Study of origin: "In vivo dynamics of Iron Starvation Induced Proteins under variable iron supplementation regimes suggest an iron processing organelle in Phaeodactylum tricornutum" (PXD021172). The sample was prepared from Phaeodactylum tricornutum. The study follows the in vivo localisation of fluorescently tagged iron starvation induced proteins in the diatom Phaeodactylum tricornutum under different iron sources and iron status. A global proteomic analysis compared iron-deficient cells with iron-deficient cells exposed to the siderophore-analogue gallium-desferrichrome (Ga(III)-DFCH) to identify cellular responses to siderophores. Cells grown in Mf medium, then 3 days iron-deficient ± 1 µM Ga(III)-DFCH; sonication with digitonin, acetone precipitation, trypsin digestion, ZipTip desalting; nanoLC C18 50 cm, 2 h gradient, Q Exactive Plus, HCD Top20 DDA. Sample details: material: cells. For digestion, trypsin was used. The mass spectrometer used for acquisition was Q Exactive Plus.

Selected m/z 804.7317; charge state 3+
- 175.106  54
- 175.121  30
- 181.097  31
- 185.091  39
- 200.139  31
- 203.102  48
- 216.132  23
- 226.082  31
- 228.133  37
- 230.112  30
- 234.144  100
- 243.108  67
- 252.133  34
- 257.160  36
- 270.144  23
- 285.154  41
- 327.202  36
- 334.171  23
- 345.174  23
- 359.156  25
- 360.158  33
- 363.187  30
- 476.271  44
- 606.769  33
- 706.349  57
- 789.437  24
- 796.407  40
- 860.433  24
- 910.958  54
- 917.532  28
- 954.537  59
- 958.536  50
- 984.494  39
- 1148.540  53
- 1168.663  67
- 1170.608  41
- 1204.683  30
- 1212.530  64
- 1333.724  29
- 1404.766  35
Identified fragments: a2 175.106 | b2-H2O 185.091 | b2 203.102 | y2-H2O 216.132 | y2 234.144 | y3-H2O 345.174 | y3 363.187 | y4 476.271 | y7 789.437 | y15 2+ 860.433 | y16 2+ 910.958 | y8 917.532 | y17 2+ 984.494 | y11 1204.683 | y12 1333.724 | y13 1404.766
Leading candidate: TTNQFTEE[Carbamidomethyl]AESSLKEAILESK
Match probability: 35%
Competing matches: TTNQFTE[Carbamidomethyl]EAESSLKEAILESK 35%